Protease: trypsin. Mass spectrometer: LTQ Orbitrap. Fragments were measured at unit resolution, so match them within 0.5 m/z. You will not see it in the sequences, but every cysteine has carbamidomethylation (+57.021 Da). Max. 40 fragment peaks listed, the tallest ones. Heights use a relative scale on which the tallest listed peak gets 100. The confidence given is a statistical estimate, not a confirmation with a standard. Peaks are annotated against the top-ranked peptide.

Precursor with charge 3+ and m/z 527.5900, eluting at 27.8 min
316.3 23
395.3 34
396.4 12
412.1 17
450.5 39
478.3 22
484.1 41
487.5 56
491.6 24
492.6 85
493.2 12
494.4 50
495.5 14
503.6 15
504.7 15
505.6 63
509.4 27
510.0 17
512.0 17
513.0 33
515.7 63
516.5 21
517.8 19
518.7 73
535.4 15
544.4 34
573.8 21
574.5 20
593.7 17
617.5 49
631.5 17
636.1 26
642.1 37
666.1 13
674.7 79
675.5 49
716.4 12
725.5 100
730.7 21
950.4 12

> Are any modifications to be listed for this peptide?
Yes. To report: a heavy SILAC label on R14.

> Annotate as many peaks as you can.
| m/z | ion |
|---|---|
| 395.3 | y3 |
| 494.4 | y4 |
| 631.5 | y5 |
| 316.3 | y5²⁺ |
| 505.6 | y9²⁺ |
| 573.8 | y10²⁺ |
| 617.5 | y11²⁺ |
| 412.1 | y11³⁺ |
| 674.7 | y12²⁺ |
| 450.5 | y12³⁺ |
| 725.5 | y13²⁺ |
| 484.1 | y13³⁺ |
| 716.4 | b7 |
| 950.4 | b9 |
| 544.4 | b10²⁺ |
| 593.7 | b11²⁺ |
| 666.1 | y12-H2O²⁺ |
| 535.4 | b10-H2O²⁺ |
| 396.4 | y3 isotope |
| 495.5 | y4 isotope |

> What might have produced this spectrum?
MTDSHGSYAHVTIR(+6) (prob. 0.99)

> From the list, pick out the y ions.
y3, y4, y5, y9, y10, y11, y12 and y13.

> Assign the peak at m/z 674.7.
The m/z 674.7 peak is y12²⁺, meaning the last 12 residues (DSHGSYAHVTIR), charge 2+.

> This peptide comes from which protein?
von Willebrand factor A domain-containing protein 8 (Vwa8, Q8CC88), residues 381 to 394.